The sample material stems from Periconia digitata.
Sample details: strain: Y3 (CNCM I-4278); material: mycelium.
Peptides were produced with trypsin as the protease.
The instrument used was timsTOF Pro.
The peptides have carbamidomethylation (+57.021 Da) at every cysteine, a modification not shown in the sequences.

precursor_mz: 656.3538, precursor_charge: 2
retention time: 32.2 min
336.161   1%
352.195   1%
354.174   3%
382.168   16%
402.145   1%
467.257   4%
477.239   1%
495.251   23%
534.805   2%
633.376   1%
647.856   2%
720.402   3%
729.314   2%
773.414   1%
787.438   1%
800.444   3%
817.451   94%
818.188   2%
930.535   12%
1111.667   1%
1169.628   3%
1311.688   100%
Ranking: {"(ac)-TTHIPSLTFPR": 0.90}
Modified residues: acetylation on the N-terminus
Formula: C60H94N16O17
Calculated monoisotopic mass: 1310.6983 Da
Mass error: -4.0 ppm
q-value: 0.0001
Source protein: Translocator protein (PDIGIT_LOCUS2221, A0A9W4U4N5)
Taxon: Periconia digitata
Residues the ladder does not order: T1-H3, L7-R11
Assigned peaks: 352.195 y(6)-NH3(2+) | 354.174 a(3) | 382.168 b(3) | 467.257 a(4) | 477.239 b(4)-H2O | 495.251 b(4) | 633.376 y(5) | 720.402 y(6) | 800.444 y(7)-NH3 | 817.451 y(7) | 930.535 y(8)